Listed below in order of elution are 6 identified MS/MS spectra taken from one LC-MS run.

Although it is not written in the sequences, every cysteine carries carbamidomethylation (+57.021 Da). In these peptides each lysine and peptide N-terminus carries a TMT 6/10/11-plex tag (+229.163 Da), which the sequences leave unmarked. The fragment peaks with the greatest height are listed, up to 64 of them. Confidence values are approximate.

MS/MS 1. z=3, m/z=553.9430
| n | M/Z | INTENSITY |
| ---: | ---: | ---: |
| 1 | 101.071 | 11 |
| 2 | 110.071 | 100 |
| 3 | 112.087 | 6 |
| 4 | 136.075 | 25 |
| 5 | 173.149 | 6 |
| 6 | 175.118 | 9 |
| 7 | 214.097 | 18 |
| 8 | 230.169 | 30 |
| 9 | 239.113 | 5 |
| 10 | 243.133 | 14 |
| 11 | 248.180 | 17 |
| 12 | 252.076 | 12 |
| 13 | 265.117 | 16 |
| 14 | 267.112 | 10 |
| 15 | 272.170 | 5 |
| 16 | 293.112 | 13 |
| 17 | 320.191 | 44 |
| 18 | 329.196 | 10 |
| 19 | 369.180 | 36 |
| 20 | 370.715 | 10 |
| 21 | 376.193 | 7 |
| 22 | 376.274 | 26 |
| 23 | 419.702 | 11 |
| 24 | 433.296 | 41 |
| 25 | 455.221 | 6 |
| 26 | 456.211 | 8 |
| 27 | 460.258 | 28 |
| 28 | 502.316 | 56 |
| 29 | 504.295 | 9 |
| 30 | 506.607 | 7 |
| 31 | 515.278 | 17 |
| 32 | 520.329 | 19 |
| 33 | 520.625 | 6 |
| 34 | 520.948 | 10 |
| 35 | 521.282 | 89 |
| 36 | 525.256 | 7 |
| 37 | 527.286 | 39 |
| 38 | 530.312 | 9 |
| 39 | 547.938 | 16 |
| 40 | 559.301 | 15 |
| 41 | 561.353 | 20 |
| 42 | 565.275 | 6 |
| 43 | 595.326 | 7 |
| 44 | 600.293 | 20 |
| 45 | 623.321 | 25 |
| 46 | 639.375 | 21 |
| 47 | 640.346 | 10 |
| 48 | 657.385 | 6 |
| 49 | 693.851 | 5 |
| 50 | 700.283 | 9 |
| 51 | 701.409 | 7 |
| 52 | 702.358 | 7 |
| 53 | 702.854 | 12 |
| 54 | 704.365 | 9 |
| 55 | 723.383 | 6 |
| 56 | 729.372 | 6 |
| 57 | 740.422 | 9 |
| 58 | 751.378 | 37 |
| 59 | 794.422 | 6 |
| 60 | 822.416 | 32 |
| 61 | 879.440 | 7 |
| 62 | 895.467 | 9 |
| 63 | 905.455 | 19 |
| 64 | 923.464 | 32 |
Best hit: TEYQATHS[Phospho]GK (99%)
Elemental formula: C63[13C]8H113N16[15N]2O25P
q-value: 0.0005
Species: Danio rerio
Neutral mass: 1658.807 Da
Peak assignments:
y1 +K	376.274
y2 +G	433.296
y3 +S[Phospho]	600.293
y4(2+) +H	369.180
y5(2+) +T	419.702
y6(2+) +A	455.221
b2 +TE	460.258
b3 +Y	623.321
b4 +Q	751.378
b5 +A	822.416
b6 +T	923.464
y3-98	502.316
y4-98	639.375
y4-98(2+)	320.191
y5-98	740.422
y5-98(2+)	370.715
b6-18	905.455
b8-98(2+)	565.275
a3	595.326
a4	723.383
a5	794.422
a6	895.467
precursor-98(3+)	521.282
precursor-18(3+)	547.938
internal TH	239.113
internal EY-28	265.117
internal EY	293.112
Q immonium	101.071
H immonium	110.071
Y immonium	136.075
tag ion	230.169

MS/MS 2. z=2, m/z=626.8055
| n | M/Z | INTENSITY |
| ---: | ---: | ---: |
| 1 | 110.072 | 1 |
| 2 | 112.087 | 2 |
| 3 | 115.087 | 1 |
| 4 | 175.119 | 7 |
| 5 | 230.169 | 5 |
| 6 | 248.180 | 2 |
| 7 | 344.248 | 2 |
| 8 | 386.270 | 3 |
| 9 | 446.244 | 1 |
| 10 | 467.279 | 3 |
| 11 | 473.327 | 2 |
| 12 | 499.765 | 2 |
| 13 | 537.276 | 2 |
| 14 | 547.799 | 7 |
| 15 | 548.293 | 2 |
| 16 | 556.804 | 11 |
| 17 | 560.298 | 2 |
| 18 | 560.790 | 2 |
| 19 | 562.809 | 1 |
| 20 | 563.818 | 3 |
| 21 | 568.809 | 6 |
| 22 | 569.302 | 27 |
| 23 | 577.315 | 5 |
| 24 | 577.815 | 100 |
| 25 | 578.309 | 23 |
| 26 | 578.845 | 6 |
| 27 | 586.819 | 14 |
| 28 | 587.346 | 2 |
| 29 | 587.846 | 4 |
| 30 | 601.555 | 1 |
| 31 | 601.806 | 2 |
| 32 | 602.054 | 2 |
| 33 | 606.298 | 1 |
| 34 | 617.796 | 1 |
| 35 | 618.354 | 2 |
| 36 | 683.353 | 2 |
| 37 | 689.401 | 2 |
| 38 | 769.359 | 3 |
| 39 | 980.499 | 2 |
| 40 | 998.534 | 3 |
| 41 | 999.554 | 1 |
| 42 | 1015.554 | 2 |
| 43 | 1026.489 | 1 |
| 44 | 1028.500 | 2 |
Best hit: RYS[Phospho]FSQR (90%)
Elemental formula: C49[13C]4H83N15[15N]O17P
Species: Danio rerio
Neutral mass: 1251.596 Da
Peak assignments:
y1 +R	175.119
y4 +FSQ	537.276
b1 +R	386.270
y5-98	606.298
y6-98	769.359
b3-98	618.354
b6-98	980.499
precursor-98(2+)	577.815
precursor-18(2+)	617.796
R-17 immonium	112.087
tag ion	230.169

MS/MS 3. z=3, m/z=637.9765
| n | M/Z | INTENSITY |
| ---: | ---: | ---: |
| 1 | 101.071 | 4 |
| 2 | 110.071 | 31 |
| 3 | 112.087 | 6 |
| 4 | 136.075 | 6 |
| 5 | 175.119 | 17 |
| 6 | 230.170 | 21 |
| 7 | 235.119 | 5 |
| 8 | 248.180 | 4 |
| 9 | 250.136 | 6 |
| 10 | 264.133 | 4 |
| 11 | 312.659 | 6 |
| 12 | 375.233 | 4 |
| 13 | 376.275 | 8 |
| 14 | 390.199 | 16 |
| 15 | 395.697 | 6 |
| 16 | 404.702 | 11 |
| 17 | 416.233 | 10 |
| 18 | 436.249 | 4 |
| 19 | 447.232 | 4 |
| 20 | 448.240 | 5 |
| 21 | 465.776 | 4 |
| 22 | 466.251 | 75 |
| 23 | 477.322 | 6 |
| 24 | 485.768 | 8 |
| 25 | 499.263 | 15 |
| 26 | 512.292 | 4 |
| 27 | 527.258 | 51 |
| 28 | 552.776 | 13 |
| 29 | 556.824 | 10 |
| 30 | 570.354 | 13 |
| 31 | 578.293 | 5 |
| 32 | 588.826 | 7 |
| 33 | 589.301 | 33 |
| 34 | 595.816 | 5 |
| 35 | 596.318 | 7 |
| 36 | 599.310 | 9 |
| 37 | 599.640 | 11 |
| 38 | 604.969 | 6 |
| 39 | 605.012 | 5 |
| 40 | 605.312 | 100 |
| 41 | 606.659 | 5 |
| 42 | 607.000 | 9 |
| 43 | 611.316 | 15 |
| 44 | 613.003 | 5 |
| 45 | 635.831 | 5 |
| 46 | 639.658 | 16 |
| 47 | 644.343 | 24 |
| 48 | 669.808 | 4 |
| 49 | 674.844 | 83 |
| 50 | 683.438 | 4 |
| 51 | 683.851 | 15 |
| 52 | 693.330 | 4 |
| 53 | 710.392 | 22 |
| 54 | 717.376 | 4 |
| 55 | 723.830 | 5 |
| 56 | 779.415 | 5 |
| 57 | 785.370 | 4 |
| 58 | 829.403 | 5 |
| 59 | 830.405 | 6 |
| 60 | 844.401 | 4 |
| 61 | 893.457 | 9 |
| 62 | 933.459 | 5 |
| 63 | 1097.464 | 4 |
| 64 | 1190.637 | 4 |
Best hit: CHPPSLNS[Phospho]PTHSLR (99%)
Elemental formula: C75[13C]4H128N24[15N]O26PS
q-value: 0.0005
Species: Danio rerio
Neutral mass: 1910.908 Da
Peak assignments:
y1 +R	175.119
y3 +SL	375.233
y4 +H	512.292
y6 +PT	710.392
y12(2+)	693.330
b1 +C	390.199
b2 +H	527.258
b2(2+)	264.133
b3(2+) +P	312.659
b5(2+) +PS	404.702
y7-98	779.415
y8-98	893.457
y8-98(2+)	447.232
y11-98(2+)	595.816
y12-98(2+)	644.343
b5-18(2+)	395.697
b8-98(2+)	552.776
a2	499.263
a3	596.318
precursor-98(3+)	605.312
internal HP	235.119
H immonium	110.071
R-17 immonium	112.087
tag ion	230.170

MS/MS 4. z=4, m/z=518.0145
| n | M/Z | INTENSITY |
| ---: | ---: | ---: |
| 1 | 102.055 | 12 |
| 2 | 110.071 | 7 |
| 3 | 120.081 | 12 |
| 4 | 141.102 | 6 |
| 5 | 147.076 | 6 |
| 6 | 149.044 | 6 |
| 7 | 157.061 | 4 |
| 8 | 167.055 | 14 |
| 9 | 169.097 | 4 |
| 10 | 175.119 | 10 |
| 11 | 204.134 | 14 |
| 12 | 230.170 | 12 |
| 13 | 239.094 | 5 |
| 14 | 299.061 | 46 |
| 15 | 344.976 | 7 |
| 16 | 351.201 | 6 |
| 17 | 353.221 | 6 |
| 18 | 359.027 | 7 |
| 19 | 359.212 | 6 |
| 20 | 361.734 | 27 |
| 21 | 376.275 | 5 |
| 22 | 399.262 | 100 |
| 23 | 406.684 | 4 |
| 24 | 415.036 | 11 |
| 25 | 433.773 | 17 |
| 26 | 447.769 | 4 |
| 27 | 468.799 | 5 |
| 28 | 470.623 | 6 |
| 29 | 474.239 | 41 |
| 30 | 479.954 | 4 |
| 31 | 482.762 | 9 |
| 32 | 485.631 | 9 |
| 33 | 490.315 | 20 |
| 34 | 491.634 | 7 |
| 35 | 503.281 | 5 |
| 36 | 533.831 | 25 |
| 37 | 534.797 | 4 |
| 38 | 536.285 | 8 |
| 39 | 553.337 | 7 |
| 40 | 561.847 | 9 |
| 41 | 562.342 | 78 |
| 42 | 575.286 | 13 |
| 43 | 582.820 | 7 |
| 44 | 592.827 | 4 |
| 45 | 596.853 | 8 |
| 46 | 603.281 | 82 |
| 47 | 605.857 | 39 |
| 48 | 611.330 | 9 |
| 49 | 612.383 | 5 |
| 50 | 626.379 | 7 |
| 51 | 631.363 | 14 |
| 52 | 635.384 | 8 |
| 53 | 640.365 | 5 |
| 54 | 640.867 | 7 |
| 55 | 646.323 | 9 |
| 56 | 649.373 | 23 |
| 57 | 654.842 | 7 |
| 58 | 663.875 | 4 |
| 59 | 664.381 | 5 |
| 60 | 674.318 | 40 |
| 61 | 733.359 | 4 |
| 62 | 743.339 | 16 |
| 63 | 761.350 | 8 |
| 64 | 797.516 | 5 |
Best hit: EDEASSGSLS[Phospho]PPAKR (99%)
Elemental formula: C78[13C]8H144N21[15N]2O33P
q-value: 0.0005
Species: Danio rerio
Neutral mass: 2068.029 Da
Peak assignments:
y1 +R	175.119
y5	797.516
y5(2+)	399.262
y6(2+) +S[Phospho]	482.762
y8(2+) +SL	582.820
y9(2+) +G	611.330
y10(2+) +S	654.842
b1 +E	359.212
b2 +D	474.239
b3 +E	603.281
b4 +A	674.318
b5 +S	761.350
y6-98(2+)	433.773
y7-98(2+)	490.315
y8-98(2+)	533.831
y9-98(2+)	562.342
y10-98(2+)	605.857
y11-98(2+)	649.373
b5-18	743.339
a3	575.286
a4	646.323
a5	733.359
internal PA-28	141.102
internal PA	169.097
E immonium	102.055
tag ion	230.170

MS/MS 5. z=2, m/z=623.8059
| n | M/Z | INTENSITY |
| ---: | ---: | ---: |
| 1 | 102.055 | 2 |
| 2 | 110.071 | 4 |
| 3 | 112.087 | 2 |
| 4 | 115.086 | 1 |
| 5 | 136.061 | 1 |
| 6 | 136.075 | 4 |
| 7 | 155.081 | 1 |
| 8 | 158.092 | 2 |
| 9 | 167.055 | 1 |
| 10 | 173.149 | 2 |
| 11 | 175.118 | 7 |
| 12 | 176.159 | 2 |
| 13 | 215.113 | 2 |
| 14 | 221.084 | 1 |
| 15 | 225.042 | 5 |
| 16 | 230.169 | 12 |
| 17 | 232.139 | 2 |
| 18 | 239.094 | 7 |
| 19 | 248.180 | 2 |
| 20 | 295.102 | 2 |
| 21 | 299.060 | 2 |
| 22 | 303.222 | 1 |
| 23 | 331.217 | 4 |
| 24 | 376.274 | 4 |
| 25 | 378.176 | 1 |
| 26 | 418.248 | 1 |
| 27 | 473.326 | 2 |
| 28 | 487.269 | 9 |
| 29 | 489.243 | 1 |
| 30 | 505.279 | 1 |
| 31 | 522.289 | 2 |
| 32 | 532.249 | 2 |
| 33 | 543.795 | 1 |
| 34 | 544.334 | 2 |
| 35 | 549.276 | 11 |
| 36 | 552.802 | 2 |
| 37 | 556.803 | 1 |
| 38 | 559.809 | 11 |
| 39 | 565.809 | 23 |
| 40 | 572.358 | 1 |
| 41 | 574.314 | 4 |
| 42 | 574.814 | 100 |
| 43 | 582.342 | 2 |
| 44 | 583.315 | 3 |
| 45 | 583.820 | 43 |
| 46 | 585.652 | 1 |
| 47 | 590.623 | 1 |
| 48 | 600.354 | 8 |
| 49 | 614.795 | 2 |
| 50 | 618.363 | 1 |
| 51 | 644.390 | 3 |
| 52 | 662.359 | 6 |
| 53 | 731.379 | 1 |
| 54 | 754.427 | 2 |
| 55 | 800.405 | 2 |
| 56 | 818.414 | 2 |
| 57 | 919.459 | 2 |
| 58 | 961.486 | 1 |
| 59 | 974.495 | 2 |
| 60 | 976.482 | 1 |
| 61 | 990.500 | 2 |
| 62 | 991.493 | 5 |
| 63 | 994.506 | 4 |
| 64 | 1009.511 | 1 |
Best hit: TSS[Phospho]LPGYGR (98%)
Elemental formula: C48[13C]4H85N13[15N]O19P
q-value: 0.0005
Species: Danio rerio
Neutral mass: 1245.597 Da
Peak assignments:
y1 +R	175.118
y2 +G	232.139
y5 +PGY	549.276
y6 +L	662.359
b1 +T	331.217
b2 +S	418.248
y1-17	158.092
y2-17	215.113
y3-17	378.176
y5-17	532.249
y7-98	731.379
y8-98	818.414
b3-98	487.269
b4-98	600.354
b6-98	754.427
a1	303.222
precursor-98(2+)	574.814
precursor-18(2+)	614.795
internal PG	155.081
R-17 immonium	112.087
Y immonium	136.075
tag ion	230.169

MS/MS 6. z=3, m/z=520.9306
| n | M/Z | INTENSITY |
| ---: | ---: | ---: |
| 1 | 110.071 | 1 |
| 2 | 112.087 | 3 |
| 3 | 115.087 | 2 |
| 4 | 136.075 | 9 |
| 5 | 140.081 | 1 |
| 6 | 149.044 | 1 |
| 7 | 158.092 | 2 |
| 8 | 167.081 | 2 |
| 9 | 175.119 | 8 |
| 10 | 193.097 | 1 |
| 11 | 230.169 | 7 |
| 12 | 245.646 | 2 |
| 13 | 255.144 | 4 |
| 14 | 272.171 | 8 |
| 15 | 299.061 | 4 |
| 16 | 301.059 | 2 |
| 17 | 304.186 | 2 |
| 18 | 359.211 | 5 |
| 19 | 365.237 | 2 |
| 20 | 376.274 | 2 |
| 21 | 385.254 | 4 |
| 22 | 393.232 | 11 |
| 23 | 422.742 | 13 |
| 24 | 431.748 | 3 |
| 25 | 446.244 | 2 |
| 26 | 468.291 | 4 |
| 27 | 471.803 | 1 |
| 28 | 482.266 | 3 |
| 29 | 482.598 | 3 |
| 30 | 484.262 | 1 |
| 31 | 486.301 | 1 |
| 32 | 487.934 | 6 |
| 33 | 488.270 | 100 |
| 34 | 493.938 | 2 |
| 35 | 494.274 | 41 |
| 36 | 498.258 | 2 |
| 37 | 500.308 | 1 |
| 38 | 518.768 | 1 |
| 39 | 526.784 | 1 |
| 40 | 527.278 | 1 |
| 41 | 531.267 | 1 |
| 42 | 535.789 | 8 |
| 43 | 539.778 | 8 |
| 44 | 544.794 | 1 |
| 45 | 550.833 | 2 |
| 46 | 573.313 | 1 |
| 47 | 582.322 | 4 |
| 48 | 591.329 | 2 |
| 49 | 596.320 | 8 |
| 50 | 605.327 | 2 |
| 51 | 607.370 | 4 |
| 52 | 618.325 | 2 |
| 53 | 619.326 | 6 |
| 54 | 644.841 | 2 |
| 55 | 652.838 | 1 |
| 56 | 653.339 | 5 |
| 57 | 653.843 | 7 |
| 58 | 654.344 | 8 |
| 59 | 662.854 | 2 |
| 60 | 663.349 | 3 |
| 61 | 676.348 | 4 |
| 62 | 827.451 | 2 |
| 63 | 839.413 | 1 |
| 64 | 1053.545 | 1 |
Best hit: YPEGYRT[Phospho]LPR (99%)
Elemental formula: C65[13C]4H107N17[15N]O21P
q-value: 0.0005
Species: Danio rerio
Neutral mass: 1559.770 Da
Peak assignments:
y1 +R	175.119
y2 +P	272.171
y3 +L	385.254
b1 +Y	393.232
b3 +PE	619.326
b4 +G	676.348
b5 +Y	839.413
b6(2+) +R	498.258
y1-17	158.092
y2-17	255.144
y4-98	468.291
y7-98(2+)	422.742
y9-98(2+)	535.789
b7-98(2+)	539.778
b8-98(2+)	596.320
b9-98(2+)	644.841
a1	365.237
a3	591.329
precursor-98(3+)	488.270
R-17 immonium	112.087
Y immonium	136.075
tag ion	230.169

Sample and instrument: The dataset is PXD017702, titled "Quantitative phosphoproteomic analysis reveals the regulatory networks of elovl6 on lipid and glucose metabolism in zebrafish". Sample: Danio rerio. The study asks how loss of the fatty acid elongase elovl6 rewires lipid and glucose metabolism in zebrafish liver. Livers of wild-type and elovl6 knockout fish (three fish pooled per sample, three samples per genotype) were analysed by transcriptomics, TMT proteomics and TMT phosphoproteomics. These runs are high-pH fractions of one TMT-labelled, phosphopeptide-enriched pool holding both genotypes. Sample conditions: material: liver; extract: IMAC phosphopeptide enrichment; tmt mix: wild type and elovl6 knockout livers. The sample was digested using trypsin. The measurements used Q Exactive Plus as the mass spectrometer and HCD for fragmentation.